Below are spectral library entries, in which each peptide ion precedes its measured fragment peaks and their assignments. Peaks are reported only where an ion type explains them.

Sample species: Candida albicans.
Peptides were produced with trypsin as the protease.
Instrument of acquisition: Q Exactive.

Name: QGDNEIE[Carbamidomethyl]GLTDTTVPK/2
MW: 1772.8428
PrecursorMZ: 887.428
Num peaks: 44
129.102 112 y1-H2O
130.086 27 y1-NH3
147.113 101 y1
169.061 44 b2-NH3
226.155 140 y2-H2O
230.077 34 int DN
244.095 68 int NE
244.166 999 y2
284.088 50 b3-NH3
300.155 36 int IE[Carbamidomethyl]
343.234 88 y3
357.178 64 int NEI
359.122 37 int DNE
397.149 44 b4-H2O
398.130 218 b4-NH3
416.143 50 int GDNE
444.284 28 y4
526.187 110 b5-H2O
527.173 935 b5-NH3
544.203 61 b5
545.333 146 y5
629.288 35 a6
639.276 88 b6-H2O
640.256 169 b6-NH3
657.290 51 b6
660.357 79 y6
761.406 182 y7
825.340 61 b7-H2O
826.331 72 b7-NH3
843.360 51 b7
882.357 29 b8-H2O
883.352 91 b8-NH3
900.365 27 b8
931.510 691 y9
995.443 53 b9-H2O
996.428 29 b9-NH3
1013.453 41 b9
1117.577 468 y10
1211.512 85 b11-H2O
1230.655 255 y11
1359.696 37 y12
1413.605 99 b13-H2O
1512.669 77 b14-H2O
1513.682 118 b14-NH3
Reliability: 90%